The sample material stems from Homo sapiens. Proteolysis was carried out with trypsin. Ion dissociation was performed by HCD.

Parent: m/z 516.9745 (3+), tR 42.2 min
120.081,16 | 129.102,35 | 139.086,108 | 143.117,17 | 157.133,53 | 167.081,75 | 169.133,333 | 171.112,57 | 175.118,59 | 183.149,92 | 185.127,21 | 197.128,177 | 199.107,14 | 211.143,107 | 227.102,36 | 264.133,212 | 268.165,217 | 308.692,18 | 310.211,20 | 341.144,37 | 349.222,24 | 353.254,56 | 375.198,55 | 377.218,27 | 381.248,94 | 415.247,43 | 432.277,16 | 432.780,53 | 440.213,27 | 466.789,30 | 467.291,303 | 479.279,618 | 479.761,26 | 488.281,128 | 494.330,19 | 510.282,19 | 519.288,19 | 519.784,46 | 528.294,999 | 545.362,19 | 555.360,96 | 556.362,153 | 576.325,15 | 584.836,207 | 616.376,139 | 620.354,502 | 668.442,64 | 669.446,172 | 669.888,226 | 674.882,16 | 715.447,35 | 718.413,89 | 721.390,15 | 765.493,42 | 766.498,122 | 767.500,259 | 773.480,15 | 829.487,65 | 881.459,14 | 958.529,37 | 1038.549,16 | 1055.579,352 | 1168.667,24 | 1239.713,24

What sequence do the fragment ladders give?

For the precursor at m/z 516.9745 in charge state 3+, the neutral mass is 1547.902 Da.

The y ions, taken from the C-terminus, build up from water plus a proton (19.018):
y1 175.118: +156.100 = R
y3 375.198: +200.080 = a mass that would fit A + E
y4 488.281: +113.083 = L/I
y5 616.376: +128.095 = K
y6 715.447: +99.071 = V
y7 829.487: +114.040 = N
y8 958.529: +129.042 = E
y9 1055.579: +97.050 = P
y10 1168.667: +113.088 = L/I
Intact peptide (MH+) less the final y ion: 380.24 = a gap, left open

We read the b series from the N-terminus, starting from a proton (1.007):
b2 211.143: +210.136 = a mass that would fit L/I + P
b3 310.211: +99.068 = V
b4 381.248: +71.037 = A
b5 494.330: +113.082 = L/I

Combined: <210.136>VALPENVKL<200.080>R. These steps give only the mass of each gap. Leu and Ile weigh the same, so both are written L.

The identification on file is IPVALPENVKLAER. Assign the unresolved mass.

210.136: IP, 210.137 by calculation
200.080: AE, 200.080 by calculation
Its calculated mass is 1547.904 Da, and the precursor gives 1547.902.

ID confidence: near certain, 99%
Peak identities:
143.12 → internal-VA-CO
157.13 → internal-AL-CO
169.13 → internal-PV-CO
171.11 → internal-VA
175.12 → y1
183.15 → a2
185.13 → internal-AL
197.13 → internal-PV
199.11 → internal-PE-CO
211.14 → b2
227.10 → internal-PE
268.17 → internal-PVA
308.69 → y5²⁺
310.21 → b3
341.14 → internal-PEN
349.22 → y6-H2O²⁺
353.25 → a4
375.20 → y3
381.25 → b4
415.25 → y7²⁺
440.21 → internal-PENV
479.28 → y13³⁺
488.28 → y4
494.33 → b5
519.29 → y9-H2O²⁺
519.78 → y9-NH3²⁺
528.29 → y9²⁺
576.33 → y10-NH3²⁺
584.84 → y10²⁺
616.38 → y5
620.35 → y11²⁺
669.89 → y12²⁺
715.45 → y6
718.41 → y13²⁺
829.49 → y7
958.53 → y8
1038.55 → y9-NH3
1055.58 → y9
1168.67 → y10